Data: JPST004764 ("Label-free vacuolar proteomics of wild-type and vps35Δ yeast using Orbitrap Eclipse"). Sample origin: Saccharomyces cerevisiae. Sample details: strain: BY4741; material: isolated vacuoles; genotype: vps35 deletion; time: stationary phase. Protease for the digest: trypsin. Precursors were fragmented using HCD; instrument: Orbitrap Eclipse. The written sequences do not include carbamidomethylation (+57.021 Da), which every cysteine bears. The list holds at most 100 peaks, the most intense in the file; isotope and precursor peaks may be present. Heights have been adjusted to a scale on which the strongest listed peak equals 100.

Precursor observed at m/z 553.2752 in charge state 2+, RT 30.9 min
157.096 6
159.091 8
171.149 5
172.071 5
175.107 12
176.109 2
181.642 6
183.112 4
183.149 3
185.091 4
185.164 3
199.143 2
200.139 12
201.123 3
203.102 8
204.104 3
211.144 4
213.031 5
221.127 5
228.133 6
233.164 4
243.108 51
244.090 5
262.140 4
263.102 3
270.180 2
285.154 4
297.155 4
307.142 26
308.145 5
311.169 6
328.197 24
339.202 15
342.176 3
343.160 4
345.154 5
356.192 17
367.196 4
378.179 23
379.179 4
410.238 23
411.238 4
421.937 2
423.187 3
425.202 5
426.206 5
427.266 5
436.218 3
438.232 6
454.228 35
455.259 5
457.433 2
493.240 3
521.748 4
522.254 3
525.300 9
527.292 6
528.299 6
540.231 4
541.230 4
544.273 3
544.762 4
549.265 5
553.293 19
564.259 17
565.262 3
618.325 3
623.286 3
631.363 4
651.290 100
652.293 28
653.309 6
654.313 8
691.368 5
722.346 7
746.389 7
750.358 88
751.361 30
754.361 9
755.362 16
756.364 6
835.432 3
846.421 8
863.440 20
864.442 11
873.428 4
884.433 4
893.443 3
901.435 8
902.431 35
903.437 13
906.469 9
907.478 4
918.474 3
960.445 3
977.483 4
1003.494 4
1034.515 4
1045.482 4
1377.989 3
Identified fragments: 307.142 is y2+ | 378.179 is y3+ | 564.259 is y4+ | 651.290 is y5+ | 750.358 is y6+ | 863.440 is y7+ | 977.483 is y8+ | 1034.515 is y9+ | 243.108 is b3+ | 356.192 is b4+ | 455.259 is b5+ | 846.421 is y7-NH3+ | 438.232 is b5-NH3+ | 328.197 is a4+ | 427.266 is a5+ | 544.273 is precursor-H2O++ | 544.762 is precursor-NH3++ | 172.071 is int. GN | 200.139 is int. NL-CO | 228.133 is int. NL | 285.154 is int. GNL | 345.154 is int. SWA | 159.091 is Imm-W | 308.145 is y2+ M+1 | 379.179 is y3+ M+1 | 565.262 is y4+ M+1 | 652.293 is y5+ M+1 | 751.361 is y6+ M+1 | 864.442 is y7+ M+1
Sequences that fit:
#1 AGNLVSWACK (confidence 99%)
Elemental formula: C48H76N14O14S
Theoretical neutral mass: 1104.5386 Da
Precursor mass error: -2.5 ppm
Apparently also in the isolation window: TTFTIDYDK [z=2] - 203.102 is b2+ | 262.140 is y2+ | 425.202 is y3+ | 540.231 is y4+ | 653.309 is y5+ | 754.361 is y6+